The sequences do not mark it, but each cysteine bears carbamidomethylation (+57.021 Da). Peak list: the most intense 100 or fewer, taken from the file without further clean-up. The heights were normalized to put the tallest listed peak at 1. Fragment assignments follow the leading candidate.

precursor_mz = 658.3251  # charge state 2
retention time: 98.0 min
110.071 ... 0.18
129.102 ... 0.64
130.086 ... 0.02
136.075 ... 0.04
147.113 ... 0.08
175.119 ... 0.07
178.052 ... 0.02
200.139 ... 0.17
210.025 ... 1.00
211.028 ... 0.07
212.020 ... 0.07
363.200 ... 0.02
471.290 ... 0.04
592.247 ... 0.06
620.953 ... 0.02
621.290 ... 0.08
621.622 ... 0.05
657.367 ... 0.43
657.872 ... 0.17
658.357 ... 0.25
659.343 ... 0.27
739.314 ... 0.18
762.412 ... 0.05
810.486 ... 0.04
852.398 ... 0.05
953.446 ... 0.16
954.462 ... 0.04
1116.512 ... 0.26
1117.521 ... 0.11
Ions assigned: {"1116.51": "y9", "739.31": "y6", "200.14": "b2", "953.45": "y8", "1117.52": "y9+i", "175.12": "y1", "592.25": "y5", "852.40": "y7", "136.08": "Imm-Y", "363.20": "b3"}
Matches:
1. AKYTLFAEGCR (prob. 99%)
Mods: only the fixed ones; Elemental formula: C58H90N16O17S; Calculated mass: 1314.6391 Da; Precursor error: -2.6 ppm; Share of listed intensity explained: 24%; Bonds covered: 6 of 10; Protein: Electron transfer flavoprotein-ubiquinone oxidoreductase (PP_4203, Q88F95); Precursor neutral mass: 1314.636 Da

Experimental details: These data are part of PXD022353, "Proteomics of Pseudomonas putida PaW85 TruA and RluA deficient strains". The sample analysed here came from Pseudomonas putida KT2440. Sample details: strain: PaW85 (KT2440 isogenic); material: whole cells; genotype: rluA deletion; medium: M9 glucose + casamino acids; time: mid-log phase. The protease used was trypsin. MS used: LTQ Orbitrap XL.